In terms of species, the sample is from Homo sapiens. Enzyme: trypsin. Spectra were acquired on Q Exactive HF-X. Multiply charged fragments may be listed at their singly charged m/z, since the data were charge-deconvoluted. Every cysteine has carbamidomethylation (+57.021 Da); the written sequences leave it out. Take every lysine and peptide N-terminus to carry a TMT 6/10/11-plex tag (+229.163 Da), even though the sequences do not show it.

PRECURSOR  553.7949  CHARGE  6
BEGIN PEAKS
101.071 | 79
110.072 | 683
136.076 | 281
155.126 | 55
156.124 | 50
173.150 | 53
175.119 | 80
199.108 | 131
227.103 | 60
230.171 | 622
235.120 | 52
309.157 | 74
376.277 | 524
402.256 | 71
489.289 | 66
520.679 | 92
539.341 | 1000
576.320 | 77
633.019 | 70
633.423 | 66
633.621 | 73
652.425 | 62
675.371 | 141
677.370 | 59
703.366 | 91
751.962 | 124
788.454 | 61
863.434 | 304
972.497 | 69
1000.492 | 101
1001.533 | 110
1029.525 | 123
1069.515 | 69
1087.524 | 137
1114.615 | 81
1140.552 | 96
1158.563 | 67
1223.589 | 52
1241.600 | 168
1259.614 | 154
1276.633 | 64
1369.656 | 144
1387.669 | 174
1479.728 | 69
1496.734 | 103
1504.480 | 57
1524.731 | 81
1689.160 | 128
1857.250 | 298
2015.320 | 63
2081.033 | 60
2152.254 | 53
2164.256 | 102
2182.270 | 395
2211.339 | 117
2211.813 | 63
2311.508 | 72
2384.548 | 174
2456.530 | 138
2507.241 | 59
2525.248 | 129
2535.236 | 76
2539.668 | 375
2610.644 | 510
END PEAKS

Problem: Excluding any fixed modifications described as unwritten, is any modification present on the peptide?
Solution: Nope.

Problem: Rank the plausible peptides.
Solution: TASSTADHSATQHPTQPHRPSQLIYK 0.99

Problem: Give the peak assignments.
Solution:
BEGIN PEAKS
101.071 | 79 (Q immonium)
110.072 | 683 (H immonium)
136.076 | 281 (Y immonium)
155.126 | 55 (?)
156.124 | 50 (?)
173.150 | 53 (?)
175.119 | 80 (?)
199.108 | 131 (int(PT))
227.103 | 60 (?)
230.171 | 622 (whole tag)
235.120 | 52 (int(HP))
309.157 | 74 (?)
376.277 | 524 (y1+)
402.256 | 71 (b2+)
489.289 | 66 (b3+)
520.679 | 92 (?)
539.341 | 1000 (y2+)
576.320 | 77 (b4+)
633.019 | 70 (?)
633.423 | 66 (?)
633.621 | 73 (?)
652.425 | 62 (y3+)
675.371 | 141 (?)
677.370 | 59 (b5+)
703.366 | 91 (int(PHRPSQ))
751.962 | 124 (?)
788.454 | 61 (?)
863.434 | 304 (b7+)
972.497 | 69 (a8+)
1000.492 | 101 (b8+)
1001.533 | 110 (?)
1029.525 | 123 (?)
1069.515 | 69 (b9-H2O+)
1087.524 | 137 (b9+)
1114.615 | 81 (?)
1140.552 | 96 (b10-H2O+)
1158.563 | 67 (b10+)
1223.589 | 52 (?)
1241.600 | 168 (b11-H2O+)
1259.614 | 154 (b11+)
1276.633 | 64 (?)
1369.656 | 144 (b12-H2O+)
1387.669 | 174 (b12+)
1479.728 | 69 (?)
1496.734 | 103 (a13+)
1504.480 | 57 (?)
1524.731 | 81 (b13+)
1689.160 | 128 (?)
1857.250 | 298 (?)
2015.320 | 63 (?)
2081.033 | 60 (?)
2152.254 | 53 (?)
2164.256 | 102 (?)
2182.270 | 395 (?)
2211.339 | 117 (?)
2211.813 | 63 (?)
2311.508 | 72 (?)
2384.548 | 174 (?)
2456.530 | 138 (?)
2507.241 | 59 (?)
2525.248 | 129 (?)
2535.236 | 76 (b22-H2O+)
2539.668 | 375 (?)
2610.644 | 510 (?)
END PEAKS

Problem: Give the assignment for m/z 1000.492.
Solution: Assignment for m/z 1000.492: b8+, i.e. the first 8 residues (TASSTADH), charge 1+.